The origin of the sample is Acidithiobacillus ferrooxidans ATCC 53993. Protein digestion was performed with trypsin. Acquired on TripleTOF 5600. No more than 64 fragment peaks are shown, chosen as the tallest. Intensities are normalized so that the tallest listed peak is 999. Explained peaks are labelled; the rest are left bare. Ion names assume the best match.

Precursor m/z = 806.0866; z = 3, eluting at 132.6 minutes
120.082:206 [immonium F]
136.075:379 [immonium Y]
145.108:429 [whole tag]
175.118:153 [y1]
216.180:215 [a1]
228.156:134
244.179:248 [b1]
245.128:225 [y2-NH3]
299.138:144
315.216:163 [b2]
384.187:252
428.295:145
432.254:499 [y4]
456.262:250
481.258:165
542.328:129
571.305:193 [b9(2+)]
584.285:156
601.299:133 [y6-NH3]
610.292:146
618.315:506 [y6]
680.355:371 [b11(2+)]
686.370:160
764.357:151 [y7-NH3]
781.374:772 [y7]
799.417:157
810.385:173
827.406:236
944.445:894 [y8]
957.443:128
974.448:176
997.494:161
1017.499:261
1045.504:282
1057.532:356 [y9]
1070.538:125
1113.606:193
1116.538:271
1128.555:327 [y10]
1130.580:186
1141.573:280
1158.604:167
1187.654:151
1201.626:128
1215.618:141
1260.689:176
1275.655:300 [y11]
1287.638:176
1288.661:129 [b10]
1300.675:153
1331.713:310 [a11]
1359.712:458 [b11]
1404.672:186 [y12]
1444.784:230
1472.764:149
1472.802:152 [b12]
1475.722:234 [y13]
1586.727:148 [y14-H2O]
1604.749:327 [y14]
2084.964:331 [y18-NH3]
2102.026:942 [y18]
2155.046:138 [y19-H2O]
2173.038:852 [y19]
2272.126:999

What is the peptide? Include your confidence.
(itraq4)-VAPPFREAEFAIYYGEGISR - almost certain

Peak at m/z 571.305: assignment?
The peak at m/z 571.305 is assigned to b9(2+), which represents the first 9 residues (VAPPFREAE), charge 2+.

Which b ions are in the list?
b1, b2, b9, b10, b11 and b12.

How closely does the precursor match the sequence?
The calculated m/z is 806.0854, so the error is +1.4 ppm.

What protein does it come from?
Protein RecA (recA, B5EQ47), residues 251 to 270.